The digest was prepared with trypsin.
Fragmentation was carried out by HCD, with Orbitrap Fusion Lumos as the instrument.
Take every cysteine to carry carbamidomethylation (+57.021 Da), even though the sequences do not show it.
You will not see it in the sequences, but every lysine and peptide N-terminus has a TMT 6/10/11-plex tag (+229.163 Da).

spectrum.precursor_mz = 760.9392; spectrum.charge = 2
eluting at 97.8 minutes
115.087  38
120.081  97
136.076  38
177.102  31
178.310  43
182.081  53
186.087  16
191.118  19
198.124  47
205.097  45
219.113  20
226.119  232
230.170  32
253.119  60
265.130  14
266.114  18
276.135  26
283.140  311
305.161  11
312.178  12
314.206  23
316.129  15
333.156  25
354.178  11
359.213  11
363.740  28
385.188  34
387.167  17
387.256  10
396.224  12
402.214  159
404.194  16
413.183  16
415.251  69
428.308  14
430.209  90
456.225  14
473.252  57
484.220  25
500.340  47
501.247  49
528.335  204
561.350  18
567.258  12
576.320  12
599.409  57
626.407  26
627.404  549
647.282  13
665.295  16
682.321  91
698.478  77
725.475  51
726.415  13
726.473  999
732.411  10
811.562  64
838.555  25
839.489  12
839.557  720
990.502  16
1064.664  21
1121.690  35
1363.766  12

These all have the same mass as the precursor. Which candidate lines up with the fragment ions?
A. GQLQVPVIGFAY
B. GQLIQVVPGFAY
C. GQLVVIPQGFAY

Answer: C (GQLVVIPQGFAY).

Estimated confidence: 99%
Explained peaks:
| m/z | ion |
|---|---|
| 182.081 | y1 |
| 253.119 | y2 |
| 682.321 | y6 |
| 415.251 | b2 |
| 528.335 | b3 |
| 627.404 | b4 |
| 726.473 | b5 |
| 839.557 | b6 |
| 1064.664 | b8 |
| 1121.690 | b9 |
| 665.295 | y6-NH3 |
| 387.256 | a2 |
| 500.340 | a3 |
| 599.409 | a4 |
| 698.478 | a5 |
| 811.562 | a6 |
| 177.102 | int(GF-CO) |
| 186.087 | int(QG) |
| 191.118 | int(FA-CO) |
| 198.124 | int(PQ-CO) |
| 205.097 | int(GF) |
| 219.113 | int(FA) |
| 226.119 | int(PQ) |
| 276.135 | int(GFA) |
| 283.140 | int(PQG) |
| 333.156 | int(QGF) |
| 396.224 | int(IPQG) |
| 404.194 | int(QGFA) |
| 430.209 | int(PQGF) |
| 501.247 | int(PQGFA) |
| 120.081 | immonium F |
| 136.076 | immonium Y |
| 230.170 | tag ion |